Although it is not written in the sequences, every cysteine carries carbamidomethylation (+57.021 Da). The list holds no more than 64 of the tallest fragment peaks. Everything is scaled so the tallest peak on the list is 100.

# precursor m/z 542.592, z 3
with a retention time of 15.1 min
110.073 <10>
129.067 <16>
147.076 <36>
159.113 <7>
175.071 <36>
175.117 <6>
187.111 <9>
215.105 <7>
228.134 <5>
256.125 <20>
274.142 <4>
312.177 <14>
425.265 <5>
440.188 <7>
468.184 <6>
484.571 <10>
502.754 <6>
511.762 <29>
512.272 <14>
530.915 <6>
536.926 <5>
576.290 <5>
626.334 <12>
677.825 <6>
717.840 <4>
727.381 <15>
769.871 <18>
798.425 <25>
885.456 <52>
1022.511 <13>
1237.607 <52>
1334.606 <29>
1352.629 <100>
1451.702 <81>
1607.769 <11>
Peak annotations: 1352.63 is y13, 1451.70 is y14, 885.46 is y8, 1237.61 is y12, 147.08 is a2, 175.07 is b2, 1334.61 is y13-H2O, 511.76 is y9²⁺, 798.43 is y7, 256.13 is b3-H2O, 769.87 is y15²⁺, 129.07 is internal GA, 727.38 is y6, 312.18 is y2, 1022.51 is y9, 626.33 is y5, 110.07 is immonium H, 484.57 is y14³⁺, 215.11 is internal VD, 175.12 is y1, 502.75 is y9-H2O²⁺, 425.27 is y3, 536.93 is parent-NH3³⁺, 274.14 is b3, 717.84 is y14-NH3²⁺
Sequence: SSVDSGAHSATNSLHR
Confidence in the match: very high
Mods: none
Monoisotopic mass: 1624.7554 Da
Bonds covered: 12 of 15
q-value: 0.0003
Order not shown by the fragments: S5-A7, N12-S13

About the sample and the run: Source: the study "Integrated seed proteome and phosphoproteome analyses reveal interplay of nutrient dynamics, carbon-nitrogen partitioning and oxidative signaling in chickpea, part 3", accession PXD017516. The biological source of the sample is Cicer arietinum. The proteins had been digested by trypsin. MS/MS acquired on TripleTOF 6600.